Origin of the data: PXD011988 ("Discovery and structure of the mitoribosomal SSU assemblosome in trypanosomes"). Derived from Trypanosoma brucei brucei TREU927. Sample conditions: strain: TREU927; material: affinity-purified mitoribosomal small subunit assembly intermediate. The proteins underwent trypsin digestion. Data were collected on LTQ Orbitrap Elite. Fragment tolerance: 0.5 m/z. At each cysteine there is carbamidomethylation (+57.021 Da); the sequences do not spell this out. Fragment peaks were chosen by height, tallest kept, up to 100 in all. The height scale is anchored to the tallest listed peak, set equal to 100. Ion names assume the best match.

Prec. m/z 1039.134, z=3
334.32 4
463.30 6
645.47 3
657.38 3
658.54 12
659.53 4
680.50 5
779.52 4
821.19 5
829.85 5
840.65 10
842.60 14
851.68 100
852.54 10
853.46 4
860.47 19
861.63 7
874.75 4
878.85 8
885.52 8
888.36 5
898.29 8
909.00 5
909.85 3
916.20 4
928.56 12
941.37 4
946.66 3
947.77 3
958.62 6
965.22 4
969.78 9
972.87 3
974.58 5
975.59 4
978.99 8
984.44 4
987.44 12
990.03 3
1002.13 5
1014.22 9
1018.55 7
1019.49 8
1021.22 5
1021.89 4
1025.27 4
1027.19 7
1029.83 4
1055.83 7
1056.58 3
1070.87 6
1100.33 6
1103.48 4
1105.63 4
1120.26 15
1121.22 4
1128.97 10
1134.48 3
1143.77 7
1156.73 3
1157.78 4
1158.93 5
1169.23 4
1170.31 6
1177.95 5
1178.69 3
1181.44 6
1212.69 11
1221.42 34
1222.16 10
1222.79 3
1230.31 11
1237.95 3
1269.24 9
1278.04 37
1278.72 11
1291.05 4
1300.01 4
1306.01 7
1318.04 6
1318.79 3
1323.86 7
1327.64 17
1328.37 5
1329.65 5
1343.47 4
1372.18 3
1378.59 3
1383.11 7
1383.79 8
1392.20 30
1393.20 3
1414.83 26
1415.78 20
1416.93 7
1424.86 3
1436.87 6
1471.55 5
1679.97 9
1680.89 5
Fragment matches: y5 (658.54) | y7 +SD (860.47) | y11 (1323.86) | y12 +T (1424.86) | y15 +PTG (1679.97) | y15^2 (840.65) | y16^2 +D(+21.98) (909.00) | y18^2 +GV (987.44) | y19^2 +H (1055.83) | y22^2 +SDE (1221.42) | y23^2 +I (1278.04) | y24^3 +V (885.52) | y25^3 +E (928.56) | b2 +FW (334.32) | b3 +E (463.30) | b12 (1436.87) | b20^2 (1128.97) | y7-H2O (842.60) | b17-H2O^2 (969.78) | y5 iso1 (659.53) | y7 iso1 (861.63) | y15 iso1 (1680.89)
Proposed sequence: FWEVISDEHGVDPTGTYQGDSDLQLER + a sodium ion in place of a proton (+21.982 Da) (site open) 0.90
Source protein: Tubulin beta chain (TB927.1.2330, Q4GYY6)